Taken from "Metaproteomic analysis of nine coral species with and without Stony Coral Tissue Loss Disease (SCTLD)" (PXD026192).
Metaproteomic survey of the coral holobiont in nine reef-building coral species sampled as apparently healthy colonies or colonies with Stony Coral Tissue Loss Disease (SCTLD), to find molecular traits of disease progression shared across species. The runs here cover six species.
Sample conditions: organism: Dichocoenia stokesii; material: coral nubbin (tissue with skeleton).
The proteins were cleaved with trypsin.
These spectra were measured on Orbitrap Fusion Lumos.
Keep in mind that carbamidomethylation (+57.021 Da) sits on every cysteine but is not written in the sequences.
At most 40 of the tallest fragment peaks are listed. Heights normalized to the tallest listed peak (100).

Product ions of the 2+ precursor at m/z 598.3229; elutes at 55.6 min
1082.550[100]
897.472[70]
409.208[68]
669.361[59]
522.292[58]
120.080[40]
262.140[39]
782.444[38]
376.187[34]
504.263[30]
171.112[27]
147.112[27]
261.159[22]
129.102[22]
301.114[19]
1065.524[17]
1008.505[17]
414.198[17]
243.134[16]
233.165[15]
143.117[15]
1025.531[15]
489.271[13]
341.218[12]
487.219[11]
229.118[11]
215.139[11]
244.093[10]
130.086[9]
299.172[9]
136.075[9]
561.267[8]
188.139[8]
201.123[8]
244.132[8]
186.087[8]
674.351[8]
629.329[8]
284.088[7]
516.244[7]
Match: LGQDLFLFN(+0.98)K
Confidence: 98%
Modifications: deamidation on N9
Chemical formula: C57H86N12O16
Monoisotopic mass: 1194.6285 Da
Intensity explained: 89%
Cleavages seen: 9 of 9
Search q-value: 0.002
Precursor neutral mass: 1194.631 Da
Assigned peaks: y9 (1082.550) | y7 (897.472) | y3 (409.208) | y5 (669.361) | y4 (522.292) | F immonium (120.080) | y2 (262.140) | y6 (782.444) | int. DLF (376.187) | y8-H2O++ (504.263) | b2 (171.112) | y1 (147.112) | int. LF (261.159) | y1-H2O (129.102) | int. GQD (301.114) | y9-NH3 (1065.524) | y8-NH3 (1008.505) | b4 (414.198) | int. LF-CO (233.165) | a2 (143.117) | y8 (1025.531) | int. DLFL (489.271) | int. DL (229.118) | int. QD (244.093) | y1-NH3 (130.086) | b3 (299.172) | int. DL-CO (201.123) | int. GQ (186.087) | b6 (674.351)